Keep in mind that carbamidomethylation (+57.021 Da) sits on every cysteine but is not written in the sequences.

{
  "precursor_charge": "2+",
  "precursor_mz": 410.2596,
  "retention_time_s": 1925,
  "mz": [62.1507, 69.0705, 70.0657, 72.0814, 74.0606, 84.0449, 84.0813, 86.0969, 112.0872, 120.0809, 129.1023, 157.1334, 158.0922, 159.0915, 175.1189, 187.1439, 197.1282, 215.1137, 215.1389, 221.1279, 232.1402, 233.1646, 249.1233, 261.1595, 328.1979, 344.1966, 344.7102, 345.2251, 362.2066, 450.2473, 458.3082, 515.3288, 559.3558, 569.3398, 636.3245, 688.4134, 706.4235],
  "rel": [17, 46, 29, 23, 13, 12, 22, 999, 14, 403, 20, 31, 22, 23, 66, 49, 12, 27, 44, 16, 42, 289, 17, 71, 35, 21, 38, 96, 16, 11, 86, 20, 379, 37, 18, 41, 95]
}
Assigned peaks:
- 175.12: y1
- 232.14: y2
- 345.23: y3
- 458.31: y4
- 559.36: y5
- 706.42: y6
- 261.16: b2
- 362.21: b3
- 158.09: y1-NH3
- 215.11: y2-NH3
- 328.20: y3-NH3
- 688.41: y6-H2O
- 344.71: y6-H2O²⁺
- 344.20: b3-H2O
- 233.16: a2
- 187.14: int. TI-CO
- 197.13: int. TI-H2O
- 215.14: int. TI
- 221.13: int. FT-CO
- 249.12: int. FT
- 74.06: imm(T)
- 86.10: imm(L/I)
- 112.09: imm(R-NH3)
- 120.08: imm(F)
Best hit: IFTIIGR
Confidence: 99%
Modifications: none
Molecular formula: C39H66N10O9
Calculated mass: 818.5014 Da
Bond coverage: 6 of 6
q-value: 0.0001
Residues the ladder does not order: none

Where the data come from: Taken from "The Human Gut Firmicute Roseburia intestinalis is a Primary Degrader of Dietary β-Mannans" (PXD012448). The origin of the sample is Roseburia intestinalis L1-82. Enzyme used for proteolysis: trypsin. Note that the data were acquired on Q Exactive with HCD fragmentation.